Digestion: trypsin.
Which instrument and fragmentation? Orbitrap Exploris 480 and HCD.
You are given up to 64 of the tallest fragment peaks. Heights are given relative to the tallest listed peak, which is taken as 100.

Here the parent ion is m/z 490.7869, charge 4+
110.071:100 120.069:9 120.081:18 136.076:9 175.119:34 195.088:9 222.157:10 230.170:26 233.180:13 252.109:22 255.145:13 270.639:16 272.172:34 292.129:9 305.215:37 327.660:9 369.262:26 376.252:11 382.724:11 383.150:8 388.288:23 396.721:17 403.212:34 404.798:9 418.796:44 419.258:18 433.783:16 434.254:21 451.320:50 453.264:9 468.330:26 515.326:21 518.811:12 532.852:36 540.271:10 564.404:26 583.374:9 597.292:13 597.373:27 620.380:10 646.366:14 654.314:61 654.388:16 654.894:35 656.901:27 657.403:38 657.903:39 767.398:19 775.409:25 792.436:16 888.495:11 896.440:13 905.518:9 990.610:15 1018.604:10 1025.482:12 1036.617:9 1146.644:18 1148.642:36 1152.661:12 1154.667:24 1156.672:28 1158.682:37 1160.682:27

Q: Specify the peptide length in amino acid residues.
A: A total of 12 residues.

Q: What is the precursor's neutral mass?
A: Neutral mass = 4 × (m/z − 1.00728) = 1959.118 Da.

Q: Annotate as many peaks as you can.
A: 175.12 = y(1); 272.17 = y(2); 403.21 = y(3); 540.27 = y(4); 270.64 = y(4)(2+); 597.29 = y(5); 654.31 = y(6); 327.66 = y(6)(2+); 767.40 = y(7); 896.44 = y(8); 1025.48 = y(9); 369.26 = b(1)(2+); 418.80 = b(2)(2+); 468.33 = b(3)(2+); 532.85 = b(4)(2+); 597.37 = b(5)(2+); 255.15 = y(2)-17; 252.11 = internal GGH; 383.15 = internal GGHM; 110.07 = imm(H); 305.22 = cleaved tag

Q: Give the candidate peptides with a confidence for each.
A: [+304.2071]-K[+304.2071]VVEELGGHMPR
Reliability: 0.99
Other candidates: n/a

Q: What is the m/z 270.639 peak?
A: m/z 270.639: y(4)(2+), the last 4 residues (HMPR), charge 2+.

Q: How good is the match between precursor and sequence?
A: Since the calculated m/z is 490.7878, the error works out to -1.8 ppm.

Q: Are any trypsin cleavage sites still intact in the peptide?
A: 1 missed: after K1.